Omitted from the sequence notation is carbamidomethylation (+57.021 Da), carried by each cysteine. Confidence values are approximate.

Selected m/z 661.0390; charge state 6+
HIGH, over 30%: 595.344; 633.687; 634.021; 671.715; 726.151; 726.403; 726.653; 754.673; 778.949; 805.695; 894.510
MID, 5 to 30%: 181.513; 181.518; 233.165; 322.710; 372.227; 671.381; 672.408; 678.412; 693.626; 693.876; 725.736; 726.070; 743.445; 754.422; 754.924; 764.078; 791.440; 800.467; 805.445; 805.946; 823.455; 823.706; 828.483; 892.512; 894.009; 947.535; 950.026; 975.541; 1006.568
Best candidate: FLKPSVAGFLLQKELDYLDGAVSNPKRPFVAIVGGSK
Match probability: 90%
Modifications: none; Molecular formula: C185H294N46O50; Theoretical neutral mass: 3960.1877 Da; Error: +0.7 ppm; Share of listed intensity explained: 59%; Order not fixed by the main ion series: F1-V6, L10-L15, G20-A21, S23-N24, P25-K37
Annotation: 233.17 [a(2)]; 372.23 [b(7)++]; 595.34 [y(18)+++]; 633.69 [y(19)+++]; 634.02 [y(19)+++ isotope]; 671.38 [y(20)+++]; 671.72 [y(20)+++ isotope]; 672.41 [b(6)]; 678.41 [y(13)++]; 725.74 [y(21)+++]; 726.07 [y(21)+++ isotope]; 743.45 [b(7)]; 764.08 [y(22)+++]; 778.95 [y(15)++]; 800.47 [b(8)]; 828.48 [y(16)++]; 892.51 [y(18)++]; 894.01 [b(16)++]; 894.51 [b(16)++ isotope]; 947.54 [b(9)]; 950.03 [y(19)++]; 975.54 [b(17)++]; 1006.57 [y(20)++]

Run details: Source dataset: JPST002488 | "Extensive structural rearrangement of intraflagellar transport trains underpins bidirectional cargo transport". The origin of the sample is Chlamydomonas reinhardtii. Conditions of this sample: strain: CC-4422 (dhc1b-3, mt+); genotype: dhc1b-3 temperature-sensitive dynein-2 heavy chain mutant; material: cilia; treatment: 34 °C for 10 hours, in situ DSSO cross-linking; medium: Tris-acetate-phosphate (TAP); extract: DSSO cross-linked peptides, size exclusion chromatography fraction; fraction: SEC B2. The sample was digested using trypsin. Measured on Orbitrap Eclipse.